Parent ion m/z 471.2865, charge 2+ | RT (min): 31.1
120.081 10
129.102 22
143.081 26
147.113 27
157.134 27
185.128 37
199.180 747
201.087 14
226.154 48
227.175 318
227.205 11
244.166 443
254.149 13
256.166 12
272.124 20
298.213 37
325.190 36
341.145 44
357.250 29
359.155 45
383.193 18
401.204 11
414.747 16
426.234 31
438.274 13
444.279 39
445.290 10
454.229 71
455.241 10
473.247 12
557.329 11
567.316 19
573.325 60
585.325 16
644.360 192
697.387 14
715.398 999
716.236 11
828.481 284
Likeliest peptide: ILAAESLPK, probability 99%
Mods: none
Elemental formula: C43H76N10O13
Theoretical neutral mass: 940.5593 Da
Share of listed intensity explained: 92%
Bonds covered: 8 of 8
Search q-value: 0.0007
Observed mass: 940.558 Da
Specificity: one end was not made by the enzyme
Peaks accounted for:
129.102 y1-H2O+
143.081 internal AA
147.113 y1+
157.134 internal LA-CO
185.128 internal LA
199.180 a2+
201.087 internal AE
226.154 y2-H2O+
227.175 b2+
244.166 y2+
256.166 internal LAA
272.124 internal AAE
298.213 b3+
357.250 y3+
359.155 internal AAES
401.204 internal AESL
414.747 y8++
444.279 y4+
557.329 a6+
567.316 b6-H2O+
573.325 y5+
585.325 b6+
644.360 y6+
697.387 y7-H2O+
715.398 y7+
828.481 y8+

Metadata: Species: Rattus norvegicus. Decellularized scaffolds trypsin-digested; peptides separated on EASY-nLC 1000 nano-UHPLC, NSI ionization, analysed label-free (4D) on Orbitrap Exploris 480. Sample conditions: material: decellularized polycaprolactone fiber reinforced biotube. Proteolysis: trypsin. Ion dissociation was performed by HCD.